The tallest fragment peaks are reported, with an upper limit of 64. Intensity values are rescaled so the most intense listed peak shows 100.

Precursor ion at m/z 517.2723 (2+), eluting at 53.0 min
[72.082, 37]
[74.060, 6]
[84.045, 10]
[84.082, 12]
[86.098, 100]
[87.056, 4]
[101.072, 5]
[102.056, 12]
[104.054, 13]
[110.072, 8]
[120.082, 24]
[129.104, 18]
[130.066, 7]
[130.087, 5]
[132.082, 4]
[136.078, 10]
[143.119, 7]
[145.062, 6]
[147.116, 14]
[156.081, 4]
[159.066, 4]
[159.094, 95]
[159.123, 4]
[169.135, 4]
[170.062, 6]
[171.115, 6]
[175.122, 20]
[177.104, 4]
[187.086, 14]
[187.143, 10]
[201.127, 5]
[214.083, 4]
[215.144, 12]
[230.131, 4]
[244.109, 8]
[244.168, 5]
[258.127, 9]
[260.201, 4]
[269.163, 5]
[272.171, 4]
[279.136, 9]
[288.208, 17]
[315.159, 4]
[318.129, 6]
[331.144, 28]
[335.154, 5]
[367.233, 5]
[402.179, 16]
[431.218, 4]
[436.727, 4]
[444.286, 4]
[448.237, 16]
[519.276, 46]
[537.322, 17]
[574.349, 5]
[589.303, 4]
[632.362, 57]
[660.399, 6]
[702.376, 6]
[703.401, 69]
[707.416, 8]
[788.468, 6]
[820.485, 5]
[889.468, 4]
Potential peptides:
1. SGWALALC[Carbamidomethyl]R 0.99
Modifications: carbamidomethylation on C8 | Error: +12.1 ppm | Backbone bonds with an ion: 7 of 8 | Protein: Aladin (AAAS, Q9NRG9) | Protein positions: 111-119 | Organism: Homo sapiens | Neutral mass: 1032.530 Da | Stretches of unproven order: S1-G2
Peak identities: {"imm. L/I": 86.098, "b2+": 145.062, "imm. W": 159.094, "y1+": 175.122, "internal WA-CO": 230.131, "internal GW": 244.109, "internal WA": 258.127, "y2-NH3+": 318.129, "b3+": 331.144, "y2+": 335.154, "b4+": 402.179, "y7-NH3++": 436.727, "y3+": 448.237, "y4+": 519.276, "y5+": 632.362, "y6+": 703.401}

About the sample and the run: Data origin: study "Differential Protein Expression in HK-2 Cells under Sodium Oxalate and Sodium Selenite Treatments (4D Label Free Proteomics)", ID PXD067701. The sample was sourced from Homo sapiens. The sample: strain: HK-2; material: cells; treatment: sodium oxalate. The protease used was trypsin. Spectra were acquired by HCD fragmentation; the instrument was Q Exactive.